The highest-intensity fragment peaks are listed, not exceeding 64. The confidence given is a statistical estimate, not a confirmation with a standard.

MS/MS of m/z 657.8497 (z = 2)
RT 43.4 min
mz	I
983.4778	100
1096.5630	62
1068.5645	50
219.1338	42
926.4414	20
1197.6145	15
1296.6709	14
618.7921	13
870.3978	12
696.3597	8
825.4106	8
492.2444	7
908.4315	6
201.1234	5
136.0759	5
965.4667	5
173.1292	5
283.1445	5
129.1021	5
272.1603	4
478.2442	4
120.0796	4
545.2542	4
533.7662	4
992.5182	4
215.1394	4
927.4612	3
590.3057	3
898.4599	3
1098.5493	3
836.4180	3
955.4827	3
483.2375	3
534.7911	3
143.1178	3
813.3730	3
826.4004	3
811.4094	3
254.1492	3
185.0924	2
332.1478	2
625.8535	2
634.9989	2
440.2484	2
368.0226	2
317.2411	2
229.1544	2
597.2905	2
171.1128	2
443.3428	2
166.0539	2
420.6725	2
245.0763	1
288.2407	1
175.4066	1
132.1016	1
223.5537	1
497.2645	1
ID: IPRDVDETGITV (confidence 0.99)
Molecular formula: C56H95N15O21
Precursor mass error: +1.6 ppm
Bonds covered: 5 of 11
Protein match: Zinc finger CCCH domain-containing protein 15 (ZC3H15, Q8WU90)
Protein positions: 338-349
Precursor neutral mass: 1313.685 Da
Order not shown by the fragments: I1-D6, T8-G9
Assigned peaks: int GI-CO at 143.1178; int GI at 171.1128; y2-H2O at 201.1234; int IT at 215.1394; y2 at 219.1338; int DE at 245.0763; int TGI-H2O at 254.1492; int TGI at 272.1603; b9-H2O^2 at 483.2375; b9^2 at 492.2444; b11-H2O^2 at 590.3057; b6 at 696.3597; b7 at 825.4106; a9 at 955.4827; b9-H2O at 965.4667; b9 at 983.4778; a10 at 1068.5645; b10 at 1096.5630; b11 at 1197.6145

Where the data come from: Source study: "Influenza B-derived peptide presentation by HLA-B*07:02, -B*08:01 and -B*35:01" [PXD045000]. Sample from Homo sapiens. Sample details: strain: C1R.B*07:02; material: B-lymphoblastoid cells; genotype: transfected with HLA-B*07:02; treatment: uninfected; extract: HLA class I peptides immunopurified with W6/32 antibody; fraction: pool 6. Protease: none. MS/MS acquired on Q Exactive.